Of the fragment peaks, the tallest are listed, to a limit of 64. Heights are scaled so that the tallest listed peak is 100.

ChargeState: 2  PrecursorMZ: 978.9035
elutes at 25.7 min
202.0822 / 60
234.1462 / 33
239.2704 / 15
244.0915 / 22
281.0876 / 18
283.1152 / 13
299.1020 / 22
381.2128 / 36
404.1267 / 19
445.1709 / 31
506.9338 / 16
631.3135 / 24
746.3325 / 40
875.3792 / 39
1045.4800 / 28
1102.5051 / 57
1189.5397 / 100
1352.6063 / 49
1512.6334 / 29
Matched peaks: 234.1462 is y2, 381.2128 is y3, 631.3135 is y5, 746.3325 is y6, 875.3792 is y7, 1045.4800 is y9, 1102.5051 is y10, 1189.5397 is y11, 1352.6063 is y12, 1512.6334 is y13, 202.0822 is b2, 445.1709 is b4, 299.1020 is b3-NH3, 244.0915 is internal NE, 404.1267 is internal NEC[+57.0215]
Putative peptide: NSNEC[+57.0215]YSGGIEDSYFSK
ID confidence: 0.99
Alternative assignments: -
Chemical formula: C82H117N21O33S
Matched intensity: 90%
Cleavages seen: 11 of 16
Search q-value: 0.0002
Neutral mass: 1955.792 Da

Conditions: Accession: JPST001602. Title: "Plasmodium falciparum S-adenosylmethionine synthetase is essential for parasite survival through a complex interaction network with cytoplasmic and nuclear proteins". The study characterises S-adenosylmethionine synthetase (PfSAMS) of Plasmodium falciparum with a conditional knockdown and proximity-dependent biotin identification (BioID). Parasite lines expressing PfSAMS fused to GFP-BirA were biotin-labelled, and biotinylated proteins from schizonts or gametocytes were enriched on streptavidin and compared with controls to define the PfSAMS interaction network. Peptides were generated by digestion with trypsin. Fragmentation used: HCD.